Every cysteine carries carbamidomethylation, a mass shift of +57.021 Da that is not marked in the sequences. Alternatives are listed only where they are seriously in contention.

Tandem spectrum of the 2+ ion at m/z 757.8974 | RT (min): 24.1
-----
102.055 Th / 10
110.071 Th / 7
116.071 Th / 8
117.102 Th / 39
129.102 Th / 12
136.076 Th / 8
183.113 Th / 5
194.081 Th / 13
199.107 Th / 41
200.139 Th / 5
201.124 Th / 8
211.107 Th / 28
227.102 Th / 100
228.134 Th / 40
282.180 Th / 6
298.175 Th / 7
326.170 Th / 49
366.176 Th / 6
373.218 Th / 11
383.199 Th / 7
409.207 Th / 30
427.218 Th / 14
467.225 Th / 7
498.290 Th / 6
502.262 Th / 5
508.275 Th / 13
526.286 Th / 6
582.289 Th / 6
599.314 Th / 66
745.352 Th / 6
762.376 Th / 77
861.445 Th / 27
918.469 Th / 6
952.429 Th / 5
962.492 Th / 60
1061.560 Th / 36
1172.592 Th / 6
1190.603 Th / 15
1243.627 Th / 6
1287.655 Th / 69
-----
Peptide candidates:
  VQPEVTVYPERTP (prob. 0.99)
Modifications: none; Elemental formula: C68H107N17O22; Calculated mass: 1513.7777 Da; Precursor mass error: +1.7 ppm; Protein match: HLA class II histocompatibility antigen, DO beta chain (HLA-DOB, P13765); Location: 121-133; Taxon: Homo sapiens; Measured neutral mass: 1513.780 Da
Matched peaks: imm E 102.055, y1 116.071, imm Y 136.076, internal VT-18 183.113, y2-18 199.107, a2 200.139, internal VT 201.124, b2-17 211.107, internal PE 227.102, b2 228.134, internal PEV 326.170, y3 373.218, internal PEVT 427.218, y4 502.262, internal PEVTV 526.286, y5-17 582.289, y5 599.314, y6-17 745.352, y6 762.376, y7 861.445, y8 962.492, y9 1061.560, y10-18 1172.592, y10 1190.603, y11 1287.655

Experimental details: Derived from Homo sapiens. The fragmentation method was HCD.